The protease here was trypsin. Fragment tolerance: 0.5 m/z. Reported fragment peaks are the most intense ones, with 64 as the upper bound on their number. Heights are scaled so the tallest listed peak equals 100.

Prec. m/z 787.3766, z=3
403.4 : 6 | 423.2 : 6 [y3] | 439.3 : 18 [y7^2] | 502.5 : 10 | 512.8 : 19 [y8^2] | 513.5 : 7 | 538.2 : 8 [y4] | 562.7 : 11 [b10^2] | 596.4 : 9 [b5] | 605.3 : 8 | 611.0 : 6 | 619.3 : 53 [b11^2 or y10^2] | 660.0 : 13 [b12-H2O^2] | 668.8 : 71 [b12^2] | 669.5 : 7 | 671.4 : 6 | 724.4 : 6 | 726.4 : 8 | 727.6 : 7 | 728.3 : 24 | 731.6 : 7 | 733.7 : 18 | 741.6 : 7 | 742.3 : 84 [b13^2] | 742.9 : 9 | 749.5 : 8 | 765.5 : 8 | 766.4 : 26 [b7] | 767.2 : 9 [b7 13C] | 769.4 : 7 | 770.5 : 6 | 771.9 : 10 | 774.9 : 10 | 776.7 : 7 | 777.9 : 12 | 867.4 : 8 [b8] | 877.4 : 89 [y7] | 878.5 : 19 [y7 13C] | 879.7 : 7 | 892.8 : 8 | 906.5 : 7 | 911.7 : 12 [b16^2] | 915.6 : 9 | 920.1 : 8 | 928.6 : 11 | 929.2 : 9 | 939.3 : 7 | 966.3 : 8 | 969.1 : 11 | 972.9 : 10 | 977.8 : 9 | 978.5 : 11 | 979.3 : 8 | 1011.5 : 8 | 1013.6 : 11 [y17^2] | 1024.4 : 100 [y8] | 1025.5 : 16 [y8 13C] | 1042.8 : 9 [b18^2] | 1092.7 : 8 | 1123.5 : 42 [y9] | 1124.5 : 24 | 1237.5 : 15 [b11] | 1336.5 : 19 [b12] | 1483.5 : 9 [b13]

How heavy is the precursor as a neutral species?
Subtract 1.00728 from the m/z and multiply the result by 3: 2359.108 Da.

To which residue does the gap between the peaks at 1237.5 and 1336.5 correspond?
It works out to 99.0, which fits valine (V) (residue mass 99.1).

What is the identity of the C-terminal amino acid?
Residue: lysine (K).

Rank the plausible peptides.
* GNYNM[+15.9949]GLTEQIVFPEIDFEK	almost certain

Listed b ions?
b5, b7, b8, b10, b11, b12, b13, b16 and b18.